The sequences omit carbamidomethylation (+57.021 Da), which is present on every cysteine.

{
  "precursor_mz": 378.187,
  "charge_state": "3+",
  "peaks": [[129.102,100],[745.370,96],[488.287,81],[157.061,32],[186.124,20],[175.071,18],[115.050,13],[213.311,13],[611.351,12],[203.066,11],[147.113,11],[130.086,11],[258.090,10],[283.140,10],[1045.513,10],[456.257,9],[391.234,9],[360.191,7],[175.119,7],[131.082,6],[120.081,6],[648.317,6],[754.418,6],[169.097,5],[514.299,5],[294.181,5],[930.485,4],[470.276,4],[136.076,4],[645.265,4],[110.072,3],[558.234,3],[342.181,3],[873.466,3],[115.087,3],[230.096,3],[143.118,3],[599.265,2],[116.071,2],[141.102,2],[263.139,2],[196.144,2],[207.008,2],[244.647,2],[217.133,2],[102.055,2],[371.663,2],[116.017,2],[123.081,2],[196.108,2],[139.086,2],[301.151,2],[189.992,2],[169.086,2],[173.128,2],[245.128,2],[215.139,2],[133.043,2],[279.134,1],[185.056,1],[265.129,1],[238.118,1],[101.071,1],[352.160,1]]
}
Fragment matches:
mz,ion
147.11,y1+ +K
294.18,y2+ +F
391.23,y3+ +P
488.29,y4+ +P
244.65,y4++
648.32,y5+ +C
745.37,y6+ +P
873.47,y7+ +K
930.49,y8+ +G
1045.51,y9+ +D
203.07,b2+ +SD
645.27,b6+
371.66,b7++ +P
129.10,y1-H2O+
130.09,y1-NH3+
470.28,y4-H2O+
185.06,b2-H2O+
175.07,a2+
186.12,GK internal
217.13,PF-CO internal
230.10,PC-CO internal
245.13,PF internal
258.09,PC internal
301.15,DGK internal
342.18,PPF internal
599.27,PCPPF internal
120.08,Imm-F
133.04,Imm-C(cam)
Top candidate: SDGKPCPPFK [0.99]
Modifications: only the fixed ones | Elemental formula: C50H77N13O15S | Matched intensity: 71% | Cleavages seen: 9 of 9 | Source protein: Replication factor C subunit 4 (RFC4, P35249) | Residues: 136-145 | Species: Homo sapiens | Neutral mass: 1131.539 Da | Order not fixed by the main ion series: none

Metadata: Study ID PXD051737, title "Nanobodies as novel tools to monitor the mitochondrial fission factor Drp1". The sample was obtained from Homo sapiens. Recorded for this sample: strain: U2OS; material: cell lysate pull-down (bound fraction); extract: nanotrap immunoprecipitation. The digest was prepared with trypsin. MS used: Q Exactive HF. Where isotope peaks gave a fragment's charge, it was converted to its singly charged m/z.